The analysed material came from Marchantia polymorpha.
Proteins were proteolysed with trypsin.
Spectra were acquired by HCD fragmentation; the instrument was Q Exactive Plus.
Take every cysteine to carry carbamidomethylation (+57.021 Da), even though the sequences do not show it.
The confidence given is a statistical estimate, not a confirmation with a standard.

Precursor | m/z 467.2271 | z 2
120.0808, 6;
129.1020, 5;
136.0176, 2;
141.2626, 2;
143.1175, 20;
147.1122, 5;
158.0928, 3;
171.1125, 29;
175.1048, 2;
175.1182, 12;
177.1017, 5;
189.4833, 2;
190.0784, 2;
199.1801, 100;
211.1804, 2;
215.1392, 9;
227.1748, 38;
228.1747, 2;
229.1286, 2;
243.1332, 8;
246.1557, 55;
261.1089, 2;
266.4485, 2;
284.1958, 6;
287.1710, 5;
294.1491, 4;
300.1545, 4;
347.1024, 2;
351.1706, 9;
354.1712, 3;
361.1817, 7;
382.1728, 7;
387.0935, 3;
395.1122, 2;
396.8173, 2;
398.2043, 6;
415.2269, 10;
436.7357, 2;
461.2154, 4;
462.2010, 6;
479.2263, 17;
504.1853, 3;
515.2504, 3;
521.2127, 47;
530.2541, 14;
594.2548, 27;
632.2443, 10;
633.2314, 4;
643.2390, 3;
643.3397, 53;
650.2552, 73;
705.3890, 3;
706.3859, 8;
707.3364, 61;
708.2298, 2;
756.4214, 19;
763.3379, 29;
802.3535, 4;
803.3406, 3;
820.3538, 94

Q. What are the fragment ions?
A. y1 +R (175.1182); y2 +A (246.1557); y3 +D (361.1817); y4 +C (521.2127); y4(2+) (261.1089); y5 +E (650.2552); y6 +L (763.3379); y6(2+) (382.1728); y7 +G (820.3538); b2 +LG (171.1125); b3 +L (284.1958); y1-NH3 (158.0928); y2-NH3 (229.1286); y4-NH3 (504.1853); y5-H2O (632.2443); y5-NH3 (633.2314); y7-H2O (802.3535); a2 (143.1175); LE-CO internal (215.1392); LE internal (243.1332); GLE internal (300.1545); CDA internal (347.1024)

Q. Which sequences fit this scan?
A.
1. LGLECDAR (near certain)
Further peaks fit a co-eluting peptide: ILIDQGM[Oxidation]K, charge 2, m/z 467.26; its peaks: y1 (147.1122); b2 (227.1748); y2 (294.1491); y3 (351.1706); y4 (479.2263); y5 (594.2548); y6 (707.3364)